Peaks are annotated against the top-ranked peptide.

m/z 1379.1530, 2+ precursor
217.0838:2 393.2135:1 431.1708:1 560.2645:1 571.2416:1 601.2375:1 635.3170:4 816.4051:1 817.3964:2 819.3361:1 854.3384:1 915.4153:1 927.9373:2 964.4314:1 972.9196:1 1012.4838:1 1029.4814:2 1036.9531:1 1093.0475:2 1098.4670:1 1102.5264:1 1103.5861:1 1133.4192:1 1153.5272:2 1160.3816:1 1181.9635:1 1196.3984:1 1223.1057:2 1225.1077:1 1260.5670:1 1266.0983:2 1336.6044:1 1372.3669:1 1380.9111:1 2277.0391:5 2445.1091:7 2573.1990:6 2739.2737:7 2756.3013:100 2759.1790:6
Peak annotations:
mz,ion
393.2135,b4-NH3
635.3170,y6
816.4051,b8
927.9373,y16++
2445.1091,y22
2573.1990,y23
Peptide: IAQPSM[Oxidation]TASPQTEEFFDLIASSQSR
Match confidence: 0.60

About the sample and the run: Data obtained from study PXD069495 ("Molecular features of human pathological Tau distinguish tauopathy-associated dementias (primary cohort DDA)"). The material is from Homo sapiens. Sample details: material: cerebral cortex; clinical group: chronic traumatic encephalopathy; extract: sarkosyl-insoluble fraction. The protease used was trypsin. Measurements were performed with timsTOF Pro as the instrument.